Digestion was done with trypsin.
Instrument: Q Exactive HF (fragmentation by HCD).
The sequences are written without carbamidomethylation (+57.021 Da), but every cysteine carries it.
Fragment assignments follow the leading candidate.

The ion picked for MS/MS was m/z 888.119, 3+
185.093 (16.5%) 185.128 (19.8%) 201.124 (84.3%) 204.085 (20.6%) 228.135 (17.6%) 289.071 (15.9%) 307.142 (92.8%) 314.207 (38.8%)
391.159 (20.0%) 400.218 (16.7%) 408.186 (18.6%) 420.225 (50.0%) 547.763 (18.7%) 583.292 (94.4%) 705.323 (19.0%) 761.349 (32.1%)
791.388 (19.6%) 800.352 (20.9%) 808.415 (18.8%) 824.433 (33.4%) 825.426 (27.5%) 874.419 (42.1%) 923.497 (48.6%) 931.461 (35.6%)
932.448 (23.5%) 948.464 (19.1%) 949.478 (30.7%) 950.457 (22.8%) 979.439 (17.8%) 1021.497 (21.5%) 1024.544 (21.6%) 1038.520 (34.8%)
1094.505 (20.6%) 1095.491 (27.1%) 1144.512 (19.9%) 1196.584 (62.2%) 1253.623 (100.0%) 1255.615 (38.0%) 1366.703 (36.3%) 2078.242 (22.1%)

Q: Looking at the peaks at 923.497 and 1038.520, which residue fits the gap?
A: The distance between the peaks is 115.023, which fits the residue mass of aspartate (D), 115.027.

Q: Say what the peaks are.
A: 307.142 y2 +CK; 420.225 y3 +I; 583.292 y4 +Y; 824.433 y6 +QI; 923.497 y7 +V; 1038.520 y8 +D; 1196.584 y10 +GT; 1253.623 y11 +G; 1366.703 y12 +L; 201.124 b2 +SL; 314.207 b3 +I; 791.388 b7; 949.478 b9 +GT; 1021.497 y8-NH3; 931.461 b9-H2O; 932.448 b9-NH3; 1094.505 b10-H2O; 1095.491 b10-NH3; 185.128 LA internal; 228.135 VQ internal; 391.159 FDQ internal

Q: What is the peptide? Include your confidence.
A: SLIFDQSGTYLALGGTDVQIYICK
Match confidence: 99%

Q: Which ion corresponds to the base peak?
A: m/z 1253.623, ion y11, the last 11 residues (GGTDVQIYICK), charge 1+.

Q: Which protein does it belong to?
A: Pre-mRNA-processing factor 19 (PRPF19, Q9UMS4), residues 440 to 463.